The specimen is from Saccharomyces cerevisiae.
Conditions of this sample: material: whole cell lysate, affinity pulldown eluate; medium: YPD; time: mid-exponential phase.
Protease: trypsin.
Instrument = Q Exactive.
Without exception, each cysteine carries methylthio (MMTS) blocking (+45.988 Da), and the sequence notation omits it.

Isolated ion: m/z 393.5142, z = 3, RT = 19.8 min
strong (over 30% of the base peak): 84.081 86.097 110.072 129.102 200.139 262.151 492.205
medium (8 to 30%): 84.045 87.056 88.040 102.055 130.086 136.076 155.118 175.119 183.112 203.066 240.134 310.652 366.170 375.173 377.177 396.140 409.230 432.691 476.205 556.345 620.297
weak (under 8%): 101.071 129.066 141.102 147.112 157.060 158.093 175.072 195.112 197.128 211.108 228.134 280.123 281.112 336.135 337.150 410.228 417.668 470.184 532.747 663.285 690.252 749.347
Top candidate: NLSDEKN(deam)DSR, 99%
Calculated mass: 1177.5211 Da; Precursor error: -0.3 ppm; Intensity explained: 67%; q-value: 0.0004
Identified fragments: y2 262.151, L/I immonium 86.097, K-NH3 immonium 84.081, a2 200.139, y4 492.205, y6-H2O(2+) 366.170, y8(2+) 476.205, a1 87.056, D immonium 88.040, y3 377.177, y1 175.119, y6(2+) 375.173, y5 620.297, E immonium 102.055, y5(2+) 310.652, E-H2O immonium 84.045, int(SD) 203.066, y7(2+) 432.691, b2 228.134, int(SD-CO) 175.072, y9(2+) 532.747, y6 749.347, y1-NH3 158.093, b2-NH3 211.108